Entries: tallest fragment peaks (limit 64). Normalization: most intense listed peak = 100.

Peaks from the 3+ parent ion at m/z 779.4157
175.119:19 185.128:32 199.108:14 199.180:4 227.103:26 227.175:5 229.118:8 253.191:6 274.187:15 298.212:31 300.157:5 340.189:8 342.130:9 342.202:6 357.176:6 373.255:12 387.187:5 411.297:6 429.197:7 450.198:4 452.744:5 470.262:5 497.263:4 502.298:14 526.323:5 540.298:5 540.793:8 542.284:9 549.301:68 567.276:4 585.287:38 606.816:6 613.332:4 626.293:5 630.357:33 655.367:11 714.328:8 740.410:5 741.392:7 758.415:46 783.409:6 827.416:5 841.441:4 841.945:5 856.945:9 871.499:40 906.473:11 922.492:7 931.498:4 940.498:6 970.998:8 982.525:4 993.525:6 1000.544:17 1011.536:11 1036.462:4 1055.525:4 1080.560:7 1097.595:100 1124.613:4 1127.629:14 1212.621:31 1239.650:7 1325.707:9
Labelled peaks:
y9 1097.595
y9^2 549.301
y6 758.415
y7 871.499
int. PTSALD 585.287
y5 630.357
b2 185.128
b3 298.212
y10 1212.621
int. EP 227.103
y1 175.119
y8 1000.544
y2 274.187
y4 502.298
int. PT 199.108
y3 373.255
b10 1011.536
b6 655.367
y11 1325.707
int. DEP 342.130
y9-NH3^2 540.793
int. LD 229.118
int. PEL 340.189
b9-H2O 922.492
b12 1239.650
y9-NH3 1080.560
y6-NH3 741.392
y10^2 606.816
b4 411.297
int. LLD 342.202
b10-H2O 993.525
b9 940.498
int. QEV 357.176
y15^2 iso1 841.945
int. SALD 387.187
b5 526.323
int. LL 227.175
int. PTSAL 470.262
int. ALD 300.157
y9-H2O^2 540.298
y6-H2O 740.410
y5-NH3 613.332
y15^2 841.441
y8-H2O 982.525
b11 1124.613
int. LL-CO 199.180
First choice: ALLLDEPTSALDPELQQEVVR (very strong)
Modified residues: none
Elemental formula: C102H170N26O36
Calculated mass: 2335.2271 Da
Precursor error: -0.8 ppm
Matched intensity: 86%
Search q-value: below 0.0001
Measured neutral mass: 2335.225 Da
Residues the ladder does not order: A1-L2, P7-S9

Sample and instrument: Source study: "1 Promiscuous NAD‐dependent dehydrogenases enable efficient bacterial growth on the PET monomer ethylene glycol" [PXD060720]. The sample is from Paracoccus denitrificans SD1. Cell pellets lysed in detergent with heat and sonication, reduced (TCEP), alkylated (iodoacetamide), SP3 cleanup and tryptic digest, C18 desalting; nanoLC C18 reversed-phase, Orbitrap, data-independent acquisition. The sample: material: cells. Digestion of the proteins employed trypsin. MS instrument: Orbitrap Exploris 480 | fragmentation: HCD.